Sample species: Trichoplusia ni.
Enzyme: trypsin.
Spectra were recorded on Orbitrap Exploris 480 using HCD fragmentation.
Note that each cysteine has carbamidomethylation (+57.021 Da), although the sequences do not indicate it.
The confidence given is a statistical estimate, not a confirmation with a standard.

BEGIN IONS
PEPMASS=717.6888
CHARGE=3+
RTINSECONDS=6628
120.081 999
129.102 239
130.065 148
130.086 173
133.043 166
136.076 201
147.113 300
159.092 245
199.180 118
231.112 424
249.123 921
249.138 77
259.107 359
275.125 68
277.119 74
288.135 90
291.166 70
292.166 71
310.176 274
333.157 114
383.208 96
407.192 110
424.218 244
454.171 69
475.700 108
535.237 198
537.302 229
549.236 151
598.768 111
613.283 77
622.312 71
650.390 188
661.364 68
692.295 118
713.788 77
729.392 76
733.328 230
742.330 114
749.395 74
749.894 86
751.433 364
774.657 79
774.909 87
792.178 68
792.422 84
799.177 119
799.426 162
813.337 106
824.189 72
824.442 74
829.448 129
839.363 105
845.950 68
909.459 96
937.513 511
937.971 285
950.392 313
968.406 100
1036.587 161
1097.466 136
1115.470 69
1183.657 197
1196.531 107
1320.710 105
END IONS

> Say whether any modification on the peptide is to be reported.
Negative.

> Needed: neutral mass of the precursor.
2150.045 Da, the result of (m/z minus 1.00728) times 3.

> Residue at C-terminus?
K (lysine).

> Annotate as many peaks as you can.
| m/z | ion |
|---|---|
| 120.081 | imm F |
| 129.102 | y1-H2O |
| 130.086 | y1-NH3 |
| 133.043 | imm C(cam) |
| 136.076 | imm Y |
| 147.113 | y1 |
| 159.092 | imm W |
| 249.123 | a2 |
| 259.107 | b2-H2O |
| 275.125 | int. HH |
| 277.119 | b2 |
| 288.135 | int. WT |
| 292.166 | y2-H2O |
| 310.176 | y2 |
| 407.192 | y3-NH3 |
| 424.218 | y3 |
| 475.700 | b8-H2O 2+ |
| 537.302 | y4 |
| 549.236 | b9-H2O 2+ |
| 598.768 | b10-H2O 2+ |
| 650.390 | y5 |
| 729.392 | y11 2+ |
| 742.330 | b12-H2O 2+ |
| 751.433 | y6 |
| 813.337 | b7-H2O |
| 829.448 | y13 2+ |
| 909.459 | y14 2+ |
| 937.513 | y7 |
| 937.971 | y15 2+ |
| 950.392 | b8-H2O |
| 968.406 | b8 |
| 1036.587 | y8 |
| 1097.466 | b9-H2O |
| 1115.470 | b9 |
| 1183.657 | y9 |
| 1196.531 | b10-H2O |
| 1320.710 | y10 |

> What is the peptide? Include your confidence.
EFGCSLHHFVWTLLNYK
Confidence in the match: very high, 99%

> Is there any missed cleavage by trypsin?
None were missed.

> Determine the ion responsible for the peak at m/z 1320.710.
At m/z 1320.710 the ion is y10, which denotes the last 10 residues (HFVWTLLNYK), charge 1+.